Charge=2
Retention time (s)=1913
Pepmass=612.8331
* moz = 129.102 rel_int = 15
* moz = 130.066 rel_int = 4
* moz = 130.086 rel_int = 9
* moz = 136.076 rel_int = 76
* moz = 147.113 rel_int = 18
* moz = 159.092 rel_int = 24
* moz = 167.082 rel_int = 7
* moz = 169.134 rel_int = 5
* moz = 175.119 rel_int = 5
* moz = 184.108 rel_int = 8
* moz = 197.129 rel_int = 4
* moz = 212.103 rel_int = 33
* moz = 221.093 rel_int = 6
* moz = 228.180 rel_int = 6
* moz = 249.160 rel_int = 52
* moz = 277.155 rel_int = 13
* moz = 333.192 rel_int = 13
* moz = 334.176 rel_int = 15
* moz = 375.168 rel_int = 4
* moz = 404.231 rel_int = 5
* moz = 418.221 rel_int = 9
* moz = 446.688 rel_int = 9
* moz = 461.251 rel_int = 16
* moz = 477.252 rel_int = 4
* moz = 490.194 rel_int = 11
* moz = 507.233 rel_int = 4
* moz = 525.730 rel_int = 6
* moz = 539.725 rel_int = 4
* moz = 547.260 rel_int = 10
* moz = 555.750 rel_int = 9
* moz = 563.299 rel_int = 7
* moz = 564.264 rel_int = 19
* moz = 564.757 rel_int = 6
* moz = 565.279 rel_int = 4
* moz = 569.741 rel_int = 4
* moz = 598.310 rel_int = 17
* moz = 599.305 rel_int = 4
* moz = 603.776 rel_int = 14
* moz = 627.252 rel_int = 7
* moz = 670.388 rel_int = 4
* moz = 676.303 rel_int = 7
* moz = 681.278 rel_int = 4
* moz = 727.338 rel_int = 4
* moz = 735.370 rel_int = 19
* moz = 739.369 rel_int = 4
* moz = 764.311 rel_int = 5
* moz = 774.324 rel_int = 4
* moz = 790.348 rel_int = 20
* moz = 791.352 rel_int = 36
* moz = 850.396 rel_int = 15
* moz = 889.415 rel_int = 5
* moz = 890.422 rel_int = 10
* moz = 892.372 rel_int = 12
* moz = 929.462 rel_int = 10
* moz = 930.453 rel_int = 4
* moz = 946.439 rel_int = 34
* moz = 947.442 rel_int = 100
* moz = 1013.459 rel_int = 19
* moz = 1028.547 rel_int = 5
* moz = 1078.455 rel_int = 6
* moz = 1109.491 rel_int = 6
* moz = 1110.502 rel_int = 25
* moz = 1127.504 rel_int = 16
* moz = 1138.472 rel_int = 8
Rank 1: VPVDGSPIDIGR (probable, 90%)
Modified residues: none | Calculated mass: 1223.6510 Da | Mass error: +0.5 ppm | Matched intensity: 5% | Bond coverage: 5 of 11 | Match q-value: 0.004 | From protein: Cation-independent mannose-6-phosphate receptor (IGF2R, F6VWA8) | Species: Equus caballus
Peaks accounted for: 175.119 is y1; 670.388 is y6; 929.462 is y9; 1028.547 is y10; 563.299 is y11^2+; 197.129 is b2; 169.134 is a2
Further peaks fit a co-eluting peptide: LYGVNEEGWR (2+, m/z 611.80): 277.155 is b2; 334.176 is b3; 418.221 is y3; 547.260 is y4; 676.303 is y5; 790.348 is y6; 889.415 is y7; 946.439 is y8

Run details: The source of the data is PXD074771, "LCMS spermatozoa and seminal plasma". The sample originates from Equus caballus. Sample details: material: seminal plasma. The proteins underwent trypsin digestion. The instrument was Q Exactive HF, and the fragmentation method was HCD.